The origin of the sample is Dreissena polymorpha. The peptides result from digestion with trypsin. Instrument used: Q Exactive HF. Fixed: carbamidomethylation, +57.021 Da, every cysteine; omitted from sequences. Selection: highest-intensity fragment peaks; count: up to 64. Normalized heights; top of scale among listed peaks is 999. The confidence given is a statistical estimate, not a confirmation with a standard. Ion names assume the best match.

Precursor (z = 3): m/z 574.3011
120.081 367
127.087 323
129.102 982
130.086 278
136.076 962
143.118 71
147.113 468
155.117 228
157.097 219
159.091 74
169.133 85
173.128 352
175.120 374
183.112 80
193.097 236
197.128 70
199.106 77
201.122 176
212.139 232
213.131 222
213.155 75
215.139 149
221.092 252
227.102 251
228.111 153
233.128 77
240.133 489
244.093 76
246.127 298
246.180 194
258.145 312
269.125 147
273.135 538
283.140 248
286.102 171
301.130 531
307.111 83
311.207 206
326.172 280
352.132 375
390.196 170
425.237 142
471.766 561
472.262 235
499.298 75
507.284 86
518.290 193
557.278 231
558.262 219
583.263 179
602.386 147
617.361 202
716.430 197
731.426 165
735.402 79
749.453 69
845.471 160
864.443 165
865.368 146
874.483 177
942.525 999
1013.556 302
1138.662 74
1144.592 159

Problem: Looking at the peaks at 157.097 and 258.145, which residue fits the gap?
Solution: The difference is 101.048, which corresponds to threonine (T), residue mass 101.048.

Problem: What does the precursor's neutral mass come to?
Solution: Using (m/z − 1.00728) × 3, the mass is 1719.881 Da.

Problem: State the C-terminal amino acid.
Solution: It is lysine (K).

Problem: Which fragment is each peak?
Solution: 129.102 (a2+), 130.086 (y1-NH3+), 136.076 (Imm-Y), 147.113 (y1+), 157.097 (b2+), 173.128 (int(TV-CO)), 183.112 (int(TV-H2O)), 193.097 (int(GY-CO)), 199.106 (int(PE-CO)), 201.122 (int(TV)), 221.092 (int(GY)), 227.102 (int(PE)), 240.133 (b3-H2O+), 244.093 (int(NE)), 258.145 (b3+), 326.172 (int(PEV)), 352.132 (int(GYM)), 390.196 (y3+), 425.237 (int(PEVV)), 471.766 (y8++), 507.284 (y9++), 518.290 (y4+), 617.361 (y5+), 716.430 (y6+), 845.471 (y7+), 942.525 (y8+), 1013.556 (y9+), 1144.592 (y10+)

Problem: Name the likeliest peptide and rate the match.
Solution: VGTVGYMAPEVVKNEK, 99%

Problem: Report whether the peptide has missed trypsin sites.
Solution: 1, namely after K13.

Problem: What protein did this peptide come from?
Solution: G protein-coupled receptor kinase (DPMN_067418, A0A9D3YZM2), residues 347 to 362.

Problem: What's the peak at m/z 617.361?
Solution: m/z 617.361 is due to y5+, that is, the last 5 residues (VKNEK), charge 1+.

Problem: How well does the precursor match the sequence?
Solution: Compared with the calculated m/z (574.3028), the error amounts to -3.0 ppm.